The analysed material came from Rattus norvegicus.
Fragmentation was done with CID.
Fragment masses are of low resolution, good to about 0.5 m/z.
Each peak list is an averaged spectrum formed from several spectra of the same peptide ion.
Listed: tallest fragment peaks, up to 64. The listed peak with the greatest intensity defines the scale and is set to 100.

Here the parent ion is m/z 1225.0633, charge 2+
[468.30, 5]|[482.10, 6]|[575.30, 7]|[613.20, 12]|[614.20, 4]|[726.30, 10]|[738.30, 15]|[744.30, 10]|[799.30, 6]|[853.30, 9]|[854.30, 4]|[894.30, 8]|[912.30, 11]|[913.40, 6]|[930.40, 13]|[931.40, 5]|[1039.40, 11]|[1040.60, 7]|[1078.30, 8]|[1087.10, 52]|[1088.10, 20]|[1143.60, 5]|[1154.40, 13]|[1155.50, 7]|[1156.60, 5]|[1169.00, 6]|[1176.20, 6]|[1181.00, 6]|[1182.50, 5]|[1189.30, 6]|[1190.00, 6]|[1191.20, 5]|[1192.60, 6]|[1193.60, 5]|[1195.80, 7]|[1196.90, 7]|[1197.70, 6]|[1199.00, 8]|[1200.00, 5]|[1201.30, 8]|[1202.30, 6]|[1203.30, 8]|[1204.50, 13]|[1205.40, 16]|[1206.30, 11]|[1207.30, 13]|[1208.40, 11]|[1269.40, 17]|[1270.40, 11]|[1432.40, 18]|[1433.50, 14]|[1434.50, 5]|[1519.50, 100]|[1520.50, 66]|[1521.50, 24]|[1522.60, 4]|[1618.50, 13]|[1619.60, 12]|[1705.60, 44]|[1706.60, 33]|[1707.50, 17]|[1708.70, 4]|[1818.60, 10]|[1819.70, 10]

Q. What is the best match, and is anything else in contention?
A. EFPSGLISVSYDDWDYSLEAR (confident, 99%)

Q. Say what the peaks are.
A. 575.30 -> y5 | 613.20 -> b6-H2O | 726.30 -> b7-H2O | 738.30 -> y6 | 744.30 -> b7 | 853.30 -> y7 | 854.30 -> y7 13C | 912.30 -> b9-H2O | 913.40 -> b9-H2O 13C | 930.40 -> b9 | 931.40 -> b9 13C | 1039.40 -> y8 | 1040.60 -> y8 13C | 1087.10 -> y19^2+ | 1154.40 -> y9 | 1155.50 -> y9 13C | 1269.40 -> y10 | 1270.40 -> y10 13C | 1432.40 -> y11 | 1433.50 -> y11 13C | 1519.50 -> y12 | 1520.50 -> y12 13C | 1618.50 -> y13 | 1619.60 -> y13 13C | 1705.60 -> y14 | 1706.60 -> y14 13C | 1818.60 -> y15 | 1819.70 -> y15 13C

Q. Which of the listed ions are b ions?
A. b7 and b9.

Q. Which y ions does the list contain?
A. y5, y6, y7, y8, y9, y10, y11, y12, y13, y14, y15 and y19.

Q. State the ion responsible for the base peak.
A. You are looking at y12 at m/z 1519.50, which corresponds to the last 12 residues (SYDDWDYSLEAR), charge 1+.